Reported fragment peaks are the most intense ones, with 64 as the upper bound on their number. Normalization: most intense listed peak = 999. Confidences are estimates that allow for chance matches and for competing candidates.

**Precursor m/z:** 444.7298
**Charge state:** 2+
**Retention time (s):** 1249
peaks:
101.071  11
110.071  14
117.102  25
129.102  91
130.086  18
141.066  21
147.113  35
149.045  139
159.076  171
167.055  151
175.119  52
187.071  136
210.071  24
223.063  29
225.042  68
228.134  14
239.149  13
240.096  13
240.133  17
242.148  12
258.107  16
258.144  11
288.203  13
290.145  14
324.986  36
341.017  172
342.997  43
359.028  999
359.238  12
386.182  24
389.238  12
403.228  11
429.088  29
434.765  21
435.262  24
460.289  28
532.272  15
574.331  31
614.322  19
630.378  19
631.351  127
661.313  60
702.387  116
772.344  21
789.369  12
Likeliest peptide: DAAGNTALR, 0.99
Modifications: none
Calculated mass: 887.4461 Da
Error: -1.2 ppm
Backbone bonds with an ion: 7 of 8
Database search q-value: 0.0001
Precursor neutral mass: 887.445 Da
Order not shown by the fragments: D1-A2
Ion assignments:
* 159.076 = a2+
* 175.119 = y1+
* 187.071 = b2+
* 240.096 = b3-H2O+
* 258.107 = b3+
* 288.203 = y2+
* 359.238 = y3+
* 460.289 = y4+
* 574.331 = y5+
* 614.322 = y6-NH3+
* 631.351 = y6+
* 702.387 = y7+

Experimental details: Digestion enzyme: trypsin. The mass spectrometer used for acquisition was Q Exactive HF.